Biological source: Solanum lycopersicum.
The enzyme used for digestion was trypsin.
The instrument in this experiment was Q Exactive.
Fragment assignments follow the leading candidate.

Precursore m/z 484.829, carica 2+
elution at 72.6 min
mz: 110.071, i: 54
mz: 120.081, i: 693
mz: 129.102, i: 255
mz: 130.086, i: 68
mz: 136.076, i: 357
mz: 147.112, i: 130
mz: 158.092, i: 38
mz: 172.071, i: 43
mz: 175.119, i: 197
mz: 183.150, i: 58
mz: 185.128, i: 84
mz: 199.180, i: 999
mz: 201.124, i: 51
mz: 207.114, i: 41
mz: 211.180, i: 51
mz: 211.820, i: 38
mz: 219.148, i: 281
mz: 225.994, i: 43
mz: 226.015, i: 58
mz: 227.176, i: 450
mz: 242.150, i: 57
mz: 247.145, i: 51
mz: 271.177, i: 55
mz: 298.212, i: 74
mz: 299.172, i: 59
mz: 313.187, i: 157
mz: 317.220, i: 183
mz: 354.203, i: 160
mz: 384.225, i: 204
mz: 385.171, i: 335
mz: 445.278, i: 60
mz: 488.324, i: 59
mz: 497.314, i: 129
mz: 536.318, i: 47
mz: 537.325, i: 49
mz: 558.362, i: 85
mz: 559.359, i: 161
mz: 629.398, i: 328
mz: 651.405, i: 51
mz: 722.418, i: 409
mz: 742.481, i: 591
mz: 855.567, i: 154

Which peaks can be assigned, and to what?
147.112 y1+ +K, 317.220 y3+ +AV, 445.278 y4+ +Q, 558.362 y5+ +L, 629.398 y6+ +A, 742.481 y7+ +L, 855.567 y8+ +L, 227.176 b2+ +IL, 129.102 y1-H2O+, 130.086 y1-NH3+, 199.180 a2+, 185.128 internal-LA, 242.150 internal-LQ, 298.212 internal-LLA, 299.172 internal-QAV, 313.187 internal-ALQ, 384.225 internal-ALQA

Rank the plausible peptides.
ILLALQAVK, probability 99%

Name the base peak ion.
m/z 199.180 represents a2+, namely the first 2 residues (IL), charge 1+, minus CO.

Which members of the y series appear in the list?
y1, y3, y4, y5, y6, y7 and y8.

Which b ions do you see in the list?
b2.